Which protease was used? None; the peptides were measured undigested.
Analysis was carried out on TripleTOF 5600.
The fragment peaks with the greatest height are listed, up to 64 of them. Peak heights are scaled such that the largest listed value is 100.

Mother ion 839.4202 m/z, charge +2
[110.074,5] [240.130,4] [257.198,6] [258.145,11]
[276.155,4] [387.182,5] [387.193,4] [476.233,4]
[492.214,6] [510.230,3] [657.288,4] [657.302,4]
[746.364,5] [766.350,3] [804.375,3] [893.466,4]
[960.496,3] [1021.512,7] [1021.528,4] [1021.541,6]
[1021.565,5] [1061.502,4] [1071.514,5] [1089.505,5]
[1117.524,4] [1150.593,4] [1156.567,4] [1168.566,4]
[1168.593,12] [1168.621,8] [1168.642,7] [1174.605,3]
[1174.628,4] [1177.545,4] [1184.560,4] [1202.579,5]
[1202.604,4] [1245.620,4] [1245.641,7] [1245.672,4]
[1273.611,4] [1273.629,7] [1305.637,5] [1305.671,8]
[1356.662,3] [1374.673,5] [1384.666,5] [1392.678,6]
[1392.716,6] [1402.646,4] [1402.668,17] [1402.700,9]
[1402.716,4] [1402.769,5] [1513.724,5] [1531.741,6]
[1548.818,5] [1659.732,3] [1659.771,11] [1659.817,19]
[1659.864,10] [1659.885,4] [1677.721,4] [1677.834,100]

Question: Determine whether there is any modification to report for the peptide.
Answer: No reportable modification.

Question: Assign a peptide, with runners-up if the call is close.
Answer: EGVSHFFRELAEEK (prob. 99%)

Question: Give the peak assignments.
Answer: 276.155 y2+, 476.233 y4+, 1021.528 y8+, 1168.593 y9+, 1305.671 y10+, 1392.678 y11+, 510.230 b5+, 657.302 b6+, 804.375 b7+, 1089.505 b9+, 1202.604 b10+, 1273.629 b11+, 1402.668 b12+, 1531.741 b13+, 766.350 b13++, 387.182 y3-H2O+, 1150.593 y9-H2O+, 1374.673 y11-H2O+, 492.214 b5-H2O+, 1071.514 b9-H2O+, 1384.666 b12-H2O+, 1513.724 b13-H2O+, 258.145 a3+, 1174.605 a10+, 1245.641 a11+, 110.074 H immonium

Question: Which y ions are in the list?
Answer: y2, y4, y8, y9, y10 and y11.

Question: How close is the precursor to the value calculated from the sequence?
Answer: The error is +6.0 ppm, given a calculated m/z of 839.4152.